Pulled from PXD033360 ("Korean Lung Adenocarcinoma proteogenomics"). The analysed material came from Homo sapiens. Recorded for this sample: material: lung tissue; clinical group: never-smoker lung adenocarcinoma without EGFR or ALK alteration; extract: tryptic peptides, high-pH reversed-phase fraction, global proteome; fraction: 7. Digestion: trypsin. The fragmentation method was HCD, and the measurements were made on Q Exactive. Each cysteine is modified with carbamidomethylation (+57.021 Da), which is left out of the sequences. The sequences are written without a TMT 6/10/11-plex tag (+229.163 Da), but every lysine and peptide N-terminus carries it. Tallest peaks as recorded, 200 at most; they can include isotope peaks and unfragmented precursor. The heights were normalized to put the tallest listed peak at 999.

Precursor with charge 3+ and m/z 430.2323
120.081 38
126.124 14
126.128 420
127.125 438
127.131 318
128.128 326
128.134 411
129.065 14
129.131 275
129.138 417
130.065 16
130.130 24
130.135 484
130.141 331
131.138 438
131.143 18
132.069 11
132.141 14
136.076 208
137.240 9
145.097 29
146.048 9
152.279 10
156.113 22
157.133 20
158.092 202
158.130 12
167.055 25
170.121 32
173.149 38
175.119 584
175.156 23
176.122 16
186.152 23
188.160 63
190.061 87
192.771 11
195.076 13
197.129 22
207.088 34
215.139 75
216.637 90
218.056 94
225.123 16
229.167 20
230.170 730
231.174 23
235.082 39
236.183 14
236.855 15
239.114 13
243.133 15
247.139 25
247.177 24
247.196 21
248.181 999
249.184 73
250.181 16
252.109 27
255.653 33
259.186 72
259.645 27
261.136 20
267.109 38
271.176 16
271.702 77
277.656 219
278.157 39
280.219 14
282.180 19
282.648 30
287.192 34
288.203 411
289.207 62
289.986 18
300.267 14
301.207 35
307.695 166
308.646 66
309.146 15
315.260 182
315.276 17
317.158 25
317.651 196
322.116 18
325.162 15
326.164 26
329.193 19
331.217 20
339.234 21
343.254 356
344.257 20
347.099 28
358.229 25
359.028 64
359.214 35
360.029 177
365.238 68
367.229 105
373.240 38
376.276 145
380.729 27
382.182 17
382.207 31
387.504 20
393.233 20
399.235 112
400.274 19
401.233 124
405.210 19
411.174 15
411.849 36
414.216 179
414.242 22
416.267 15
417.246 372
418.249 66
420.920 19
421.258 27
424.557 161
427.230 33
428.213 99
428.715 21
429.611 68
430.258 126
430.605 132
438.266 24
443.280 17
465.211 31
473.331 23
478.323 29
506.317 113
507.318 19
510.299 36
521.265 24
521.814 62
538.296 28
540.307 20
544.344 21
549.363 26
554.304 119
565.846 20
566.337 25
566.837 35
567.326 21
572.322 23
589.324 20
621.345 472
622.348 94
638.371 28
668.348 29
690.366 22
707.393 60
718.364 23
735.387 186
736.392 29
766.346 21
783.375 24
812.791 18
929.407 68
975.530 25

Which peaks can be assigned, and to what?
175.119,y1
288.203,y2
417.246,y3
554.304,y4
277.656,y4^2
668.348,y5
783.375,y6
343.254,b1
506.317,b2
621.345,b3
735.387,b4
158.092,y1-NH3
271.176,y2-NH3
399.235,y3-H2O
326.164,y5-NH3^2
766.346,y6-NH3
929.407,y7-NH3
465.211,y7-NH3^2
718.364,b4-NH3
428.213,b5-NH3^2
315.260,a1
478.323,a2
707.393,a4
424.557,precursor-NH3^3
215.139,internal EI-CO
225.123,internal EI-H2O
239.114,internal HE-CO
243.133,internal EI
252.109,internal NH
267.109,internal HE
136.076,imm Y
230.170,whole tag
126.124,reporter
126.128,reporter
127.125,reporter
127.131,reporter
128.128,reporter
128.134,reporter
129.131,reporter
129.138,reporter
130.130,reporter
130.135,reporter
130.141,reporter
131.138,reporter
131.143,reporter
132.141,reporter iso1
176.122,y1 iso1
231.174,whole tag iso1
278.157,y4^2 iso1
289.207,y2 iso1
344.257,b1 iso1
418.249,y3 iso1
428.715,b5-NH3^2 iso1
507.318,b2 iso1
622.348,b3 iso1
736.392,b4 iso1

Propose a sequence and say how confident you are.
LYN[Deamidated]NHEIR, probability 99%

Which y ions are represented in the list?
y1, y2, y3, y4, y5 and y6.

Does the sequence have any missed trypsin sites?
Zero missed sites.

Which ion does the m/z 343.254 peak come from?
m/z 343.254 is identified as b1, representing the first residue (L), charge 1+.

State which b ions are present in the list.
b1, b2, b3 and b4.